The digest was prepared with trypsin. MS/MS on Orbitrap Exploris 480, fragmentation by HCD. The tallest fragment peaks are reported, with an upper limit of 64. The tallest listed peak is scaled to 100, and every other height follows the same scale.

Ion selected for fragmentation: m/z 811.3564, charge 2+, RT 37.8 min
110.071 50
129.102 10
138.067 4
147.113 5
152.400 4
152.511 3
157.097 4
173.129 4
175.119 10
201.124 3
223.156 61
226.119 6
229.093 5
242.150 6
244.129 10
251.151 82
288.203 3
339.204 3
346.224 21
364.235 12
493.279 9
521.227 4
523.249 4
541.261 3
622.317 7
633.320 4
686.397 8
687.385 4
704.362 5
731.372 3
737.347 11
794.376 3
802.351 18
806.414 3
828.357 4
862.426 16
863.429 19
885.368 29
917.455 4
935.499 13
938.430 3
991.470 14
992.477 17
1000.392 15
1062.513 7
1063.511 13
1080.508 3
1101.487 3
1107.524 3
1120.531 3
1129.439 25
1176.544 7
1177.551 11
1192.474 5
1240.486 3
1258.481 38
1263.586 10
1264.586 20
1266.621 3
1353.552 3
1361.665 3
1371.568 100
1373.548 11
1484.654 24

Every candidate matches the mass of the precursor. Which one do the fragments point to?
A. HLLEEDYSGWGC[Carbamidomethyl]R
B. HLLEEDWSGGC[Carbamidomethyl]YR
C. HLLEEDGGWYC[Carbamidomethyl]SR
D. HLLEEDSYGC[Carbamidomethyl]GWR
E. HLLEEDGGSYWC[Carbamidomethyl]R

Best fit: E
b and y ions with a match: 12 for A, 12 for B, 14 for C, 12 for D and 17 for E.

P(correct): 99%
Marked peaks: 110.071 is imm H | 175.119 is y1 | 223.156 is a2 | 251.151 is b2 | 346.224 is b3-H2O | 364.235 is b3 | 493.279 is b4 | 521.227 is y3 | 622.317 is b5 | 737.347 is b6 | 794.376 is b7 | 802.351 is precursor-H2O(2+) | 828.357 is y6 | 885.368 is y7 | 938.430 is b9 | 1000.392 is y8 | 1101.487 is b10 | 1129.439 is y9 | 1258.481 is y10 | 1353.552 is y11-H2O | 1371.568 is y11 | 1484.654 is y12
Likely interfering peptide: GVSLSNAEGTASEEIR [z=2] - 157.097 is b2 | 244.129 is b3 | 288.203 is y2 | 633.320 is y5 | 704.362 is y6 | 862.426 is y8 | 991.470 is y9 | 1062.513 is y10 | 1176.544 is y11 | 1263.586 is y12